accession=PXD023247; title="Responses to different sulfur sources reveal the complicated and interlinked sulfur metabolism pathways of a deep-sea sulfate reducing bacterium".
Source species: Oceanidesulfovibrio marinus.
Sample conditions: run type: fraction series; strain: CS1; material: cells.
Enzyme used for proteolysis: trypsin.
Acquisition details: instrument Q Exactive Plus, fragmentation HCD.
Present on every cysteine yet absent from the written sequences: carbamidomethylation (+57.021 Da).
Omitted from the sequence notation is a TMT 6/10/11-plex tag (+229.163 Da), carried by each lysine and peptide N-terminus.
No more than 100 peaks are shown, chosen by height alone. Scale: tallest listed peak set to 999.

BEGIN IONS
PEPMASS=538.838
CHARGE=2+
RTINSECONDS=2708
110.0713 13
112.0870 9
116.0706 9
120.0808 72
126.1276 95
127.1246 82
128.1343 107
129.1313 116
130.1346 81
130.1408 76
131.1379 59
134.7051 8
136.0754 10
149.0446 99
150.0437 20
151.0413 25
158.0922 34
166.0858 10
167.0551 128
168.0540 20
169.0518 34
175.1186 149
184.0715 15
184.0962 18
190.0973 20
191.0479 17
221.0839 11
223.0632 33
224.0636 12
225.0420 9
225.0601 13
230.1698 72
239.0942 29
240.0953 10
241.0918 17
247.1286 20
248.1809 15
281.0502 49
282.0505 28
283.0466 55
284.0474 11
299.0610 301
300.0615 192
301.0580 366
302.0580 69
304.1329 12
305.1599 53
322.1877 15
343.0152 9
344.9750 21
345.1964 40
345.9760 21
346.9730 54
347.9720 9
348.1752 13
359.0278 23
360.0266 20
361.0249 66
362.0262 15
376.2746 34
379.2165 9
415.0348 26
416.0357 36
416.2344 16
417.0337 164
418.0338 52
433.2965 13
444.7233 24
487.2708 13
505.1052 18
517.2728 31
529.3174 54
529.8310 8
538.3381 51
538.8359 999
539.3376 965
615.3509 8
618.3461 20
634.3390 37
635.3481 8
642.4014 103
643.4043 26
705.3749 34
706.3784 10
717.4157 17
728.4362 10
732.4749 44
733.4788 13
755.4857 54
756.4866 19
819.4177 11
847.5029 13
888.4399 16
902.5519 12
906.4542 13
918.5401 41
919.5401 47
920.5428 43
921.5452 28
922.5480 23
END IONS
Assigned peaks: y1 +R at 175.12; y2 +F at 322.19; y6 at 732.47; b1 +N[+0.9840] at 345.20; b2 +A at 416.23; b3 +I at 529.32; b4 +L at 642.40; b5 +I at 755.49; b6 +F at 902.55; y1-NH3 at 158.09; y2-NH3 at 305.16; precursor-H2O++ at 529.83; precursor++ at 538.84; R-NH3 immonium at 112.09; F immonium at 120.08; cleaved tag at 230.17; tag reporter at 126.13; tag reporter at 127.12; tag reporter at 128.13; tag reporter at 129.13; tag reporter at 130.13; tag reporter at 130.14; tag reporter at 131.14; precursor++ 13C at 539.34; b4 13C at 643.40; y6 13C at 733.48; b5 13C at 756.49
Best candidate: N[+0.9840]AILIFR, firm
Molecular formula: C48[13C]4H86N11[15N]O12; Monoisotopic mass: 1075.6593 Da; Explained intensity: 55%; Backbone bonds with an ion: 6 of 6; Protein match: ACT domain-containing protein (DQK91_07130, A0A6P1ZK42); Location: 110-116; Observed mass: 1075.661 Da; Order taken from the database: none